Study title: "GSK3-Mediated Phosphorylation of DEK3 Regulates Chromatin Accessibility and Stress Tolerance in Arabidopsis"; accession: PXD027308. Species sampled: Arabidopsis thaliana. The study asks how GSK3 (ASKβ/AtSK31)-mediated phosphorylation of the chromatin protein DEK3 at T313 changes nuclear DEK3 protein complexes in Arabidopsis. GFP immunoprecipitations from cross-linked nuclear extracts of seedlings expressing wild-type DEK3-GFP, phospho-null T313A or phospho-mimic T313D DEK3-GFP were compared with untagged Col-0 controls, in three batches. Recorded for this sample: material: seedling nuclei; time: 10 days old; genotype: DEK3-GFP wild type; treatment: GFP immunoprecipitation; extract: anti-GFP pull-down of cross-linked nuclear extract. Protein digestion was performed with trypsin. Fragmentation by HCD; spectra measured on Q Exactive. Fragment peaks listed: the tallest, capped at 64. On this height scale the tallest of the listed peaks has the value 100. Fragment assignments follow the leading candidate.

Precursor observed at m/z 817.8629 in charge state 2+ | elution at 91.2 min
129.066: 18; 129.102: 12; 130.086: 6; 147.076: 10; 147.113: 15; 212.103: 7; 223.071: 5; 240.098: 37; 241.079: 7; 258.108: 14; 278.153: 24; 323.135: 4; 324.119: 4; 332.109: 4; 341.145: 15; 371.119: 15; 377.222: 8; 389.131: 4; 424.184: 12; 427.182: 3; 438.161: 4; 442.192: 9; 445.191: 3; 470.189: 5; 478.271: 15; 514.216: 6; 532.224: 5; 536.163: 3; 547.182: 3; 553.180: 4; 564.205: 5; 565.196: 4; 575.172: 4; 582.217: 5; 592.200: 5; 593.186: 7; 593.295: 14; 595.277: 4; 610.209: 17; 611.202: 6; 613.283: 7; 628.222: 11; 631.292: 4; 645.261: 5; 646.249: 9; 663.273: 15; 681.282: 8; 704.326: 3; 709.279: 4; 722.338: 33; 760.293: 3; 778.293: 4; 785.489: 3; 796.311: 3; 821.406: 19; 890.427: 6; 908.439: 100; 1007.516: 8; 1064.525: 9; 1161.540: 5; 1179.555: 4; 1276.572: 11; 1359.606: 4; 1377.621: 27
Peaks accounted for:
ion	m/z
y8	908.439
b2-H2O	240.098
y6	722.338
y13	1377.621
y2	278.153
y7	821.406
b6-H2O	610.209
y1	147.113
b3	341.145
y4	478.271
internal T[-18.0106]DDG	371.119
b2	258.108
y5	593.295
y1-H2O	129.102
y12-H2O	1276.572
b6	628.222
y10	1064.525
y9	1007.516
y3	377.222
internal QT[-18.0106]	212.103
b2-NH3	241.079
y8-H2O	890.427
y1-NH3	130.086
y11-H2O	1161.540
b3-H2O	323.135
b3-NH3	324.119
b4-H2O	438.161
y13-H2O	1359.606
b7-H2O	709.279
y11	1179.555
internal VEDT	445.191
b8-H2O	796.311
y6-H2O	704.326
Candidate sequences:
1. EQT[-18.0106]DDGVSVEDTVMK | 55%
2. EQTD[-18.0106]DGVSVEDTVMK | 30%
Observed mass: 1633.711 Da